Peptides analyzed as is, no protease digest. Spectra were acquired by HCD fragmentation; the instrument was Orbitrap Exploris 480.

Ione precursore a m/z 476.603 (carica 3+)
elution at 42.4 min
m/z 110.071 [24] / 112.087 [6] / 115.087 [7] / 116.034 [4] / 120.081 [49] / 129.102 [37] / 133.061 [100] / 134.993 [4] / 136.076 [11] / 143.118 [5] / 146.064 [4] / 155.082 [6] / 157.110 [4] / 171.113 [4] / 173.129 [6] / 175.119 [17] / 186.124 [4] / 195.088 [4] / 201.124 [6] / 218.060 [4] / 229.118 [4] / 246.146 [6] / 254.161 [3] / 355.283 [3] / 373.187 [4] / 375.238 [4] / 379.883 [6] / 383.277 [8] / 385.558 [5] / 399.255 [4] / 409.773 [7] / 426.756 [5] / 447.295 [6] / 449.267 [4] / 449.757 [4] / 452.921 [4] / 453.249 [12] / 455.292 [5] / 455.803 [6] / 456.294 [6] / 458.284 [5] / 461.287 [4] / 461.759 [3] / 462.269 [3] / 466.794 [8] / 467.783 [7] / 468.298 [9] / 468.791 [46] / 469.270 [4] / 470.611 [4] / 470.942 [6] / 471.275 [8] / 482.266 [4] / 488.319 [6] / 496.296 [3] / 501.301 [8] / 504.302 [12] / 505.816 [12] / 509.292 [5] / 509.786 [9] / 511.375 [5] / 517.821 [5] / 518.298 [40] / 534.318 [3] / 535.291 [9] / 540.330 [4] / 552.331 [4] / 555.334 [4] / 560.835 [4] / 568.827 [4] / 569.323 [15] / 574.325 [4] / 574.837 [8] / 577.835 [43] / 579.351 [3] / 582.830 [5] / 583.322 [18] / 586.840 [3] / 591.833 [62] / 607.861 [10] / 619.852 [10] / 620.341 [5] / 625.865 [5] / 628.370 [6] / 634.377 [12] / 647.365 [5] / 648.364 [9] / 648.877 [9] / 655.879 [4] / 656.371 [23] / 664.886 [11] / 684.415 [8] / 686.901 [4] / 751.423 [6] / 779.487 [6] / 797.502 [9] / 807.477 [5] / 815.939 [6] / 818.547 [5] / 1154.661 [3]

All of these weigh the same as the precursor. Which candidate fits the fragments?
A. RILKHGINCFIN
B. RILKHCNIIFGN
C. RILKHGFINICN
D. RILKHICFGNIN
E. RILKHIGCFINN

(A)
Ion types: b and y; matched: 8 for A, 5 for B, 6 for C, 6 for D and 6 for E.

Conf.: near certain
Peak annotations:
| m/z | ion |
|---|---|
| 110.071 | H immonium |
| 112.087 | R-NH3 immonium |
| 116.034 | y1-NH3 |
| 120.081 | F immonium |
| 133.061 | y1 |
| 229.118 | y2-NH3 |
| 246.146 | y2 |
| 355.283 | a3 |
| 383.277 | b3 |
| 409.773 | b7^2 |
| 458.284 | b8-NH3^2 |
| 466.794 | b8^2 |
| 509.292 | b9-H2O^2 |
| 509.786 | b9-NH3^2 |
| 511.375 | b4 |
| 518.298 | b9^2 |
| 582.830 | b10-H2O^2 |
| 583.322 | b10-NH3^2 |
| 591.833 | b10^2 |